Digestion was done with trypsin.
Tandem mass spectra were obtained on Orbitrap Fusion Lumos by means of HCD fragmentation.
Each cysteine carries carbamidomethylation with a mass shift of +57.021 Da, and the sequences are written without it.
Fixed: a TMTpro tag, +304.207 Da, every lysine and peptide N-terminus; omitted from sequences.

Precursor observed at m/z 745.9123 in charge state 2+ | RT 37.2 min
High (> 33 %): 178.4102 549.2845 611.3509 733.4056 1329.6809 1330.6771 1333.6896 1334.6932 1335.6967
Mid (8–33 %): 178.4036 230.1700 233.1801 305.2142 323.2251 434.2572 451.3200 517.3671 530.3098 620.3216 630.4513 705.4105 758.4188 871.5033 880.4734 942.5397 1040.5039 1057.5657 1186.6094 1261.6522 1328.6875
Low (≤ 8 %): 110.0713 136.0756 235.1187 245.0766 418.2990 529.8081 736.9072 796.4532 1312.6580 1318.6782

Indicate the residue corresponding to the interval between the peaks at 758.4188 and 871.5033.
Subtraction gives 113.0845, which matches the residue mass of leucine or isoleucine (L/I) (113.0841).

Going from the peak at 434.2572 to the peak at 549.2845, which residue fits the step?
A gap of 115.0273 fits aspartate (D), residue mass 115.0269.

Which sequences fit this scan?
EDALFCK - 0.99

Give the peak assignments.
  451.32 y1
  611.35 y2
  758.42 y3
  871.50 y4
  942.54 y5
  1057.57 y6
  434.26 b1
  549.28 b2
  620.32 b3
  733.41 b4
  880.47 b5
  1040.50 b6
  705.41 a4
  736.91 parent-H2O 2+
  305.21 tag ion